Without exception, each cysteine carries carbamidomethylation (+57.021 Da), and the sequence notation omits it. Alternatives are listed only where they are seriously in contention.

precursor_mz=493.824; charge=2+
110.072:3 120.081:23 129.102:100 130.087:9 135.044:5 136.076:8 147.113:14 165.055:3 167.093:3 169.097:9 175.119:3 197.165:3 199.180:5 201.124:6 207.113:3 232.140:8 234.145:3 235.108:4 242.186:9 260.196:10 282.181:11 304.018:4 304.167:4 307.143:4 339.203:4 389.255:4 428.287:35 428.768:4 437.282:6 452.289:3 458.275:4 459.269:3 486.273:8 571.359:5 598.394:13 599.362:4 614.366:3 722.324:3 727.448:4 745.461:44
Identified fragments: 129.10 is y1-H2O | 745.46 is y7 | 428.29 is y4 | 120.08 is Imm-F | 147.11 is y1 | 598.39 is y6 | 282.18 is internal-LPA | 260.20 is y2 | 130.09 is y1-NH3 | 242.19 is b2 | 169.10 is internal-PA | 437.28 is y8(2+) | 339.20 is internal-GLPA | 389.26 is b3 | 727.45 is b7 | 428.77 is y8-NH3(2+)
First choice: LKFGLPAIK
P(correct): 99%
Close rivals: none
Cleavages seen: 6 of 8
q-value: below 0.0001
Organism: Helicobacter cinaedi

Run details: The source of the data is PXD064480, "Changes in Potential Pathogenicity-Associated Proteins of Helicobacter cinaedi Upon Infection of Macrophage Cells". The sample comes from Helicobacter cinaedi CCUG 18818 = ATCC BAA-847. Experimental condition: strain: ATCC BAA-847. Digest: trypsin. MS used: Q Exactive HF.